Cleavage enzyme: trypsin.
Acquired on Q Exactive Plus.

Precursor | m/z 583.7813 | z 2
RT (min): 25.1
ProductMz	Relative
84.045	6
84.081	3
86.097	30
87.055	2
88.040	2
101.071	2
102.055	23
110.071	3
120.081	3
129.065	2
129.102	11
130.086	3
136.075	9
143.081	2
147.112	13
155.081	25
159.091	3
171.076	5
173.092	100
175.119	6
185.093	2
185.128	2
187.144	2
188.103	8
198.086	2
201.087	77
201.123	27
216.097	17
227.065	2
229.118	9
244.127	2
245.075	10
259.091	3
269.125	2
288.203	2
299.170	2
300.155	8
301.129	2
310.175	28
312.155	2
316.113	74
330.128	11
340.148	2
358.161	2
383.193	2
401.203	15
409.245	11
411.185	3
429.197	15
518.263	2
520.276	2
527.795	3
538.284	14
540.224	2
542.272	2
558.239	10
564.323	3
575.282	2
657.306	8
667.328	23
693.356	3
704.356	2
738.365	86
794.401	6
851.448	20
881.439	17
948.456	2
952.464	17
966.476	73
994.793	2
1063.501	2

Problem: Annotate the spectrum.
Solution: 147.112 y1, 310.175 y2, 409.245 y3, 538.284 y4, 667.328 y5, 738.365 y6, 851.448 y7, 966.476 y8, 201.087 b2, 316.113 b3, 429.197 b4, 129.102 y1-H2O, 130.086 y1-NH3, 520.276 y4-H2O, 948.456 y8-H2O, 411.185 b4-H2O, 173.092 a2, 401.203 a4, 185.128 internal IA, 201.123 internal DI-CO, 227.065 internal ED-H2O, 229.118 internal DI, 245.075 internal ED, 259.091 internal EE, 300.155 internal DIA, 330.128 internal AEE, 340.148 internal EDI-H2O, 358.161 internal EDI, 84.045 imm(E-H2O), 84.081 imm(K-NH3), 86.097 imm(L/I), 88.040 imm(D), 102.055 imm(E), 136.075 imm(Y)

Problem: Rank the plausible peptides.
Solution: AEDIAEEVYK 99%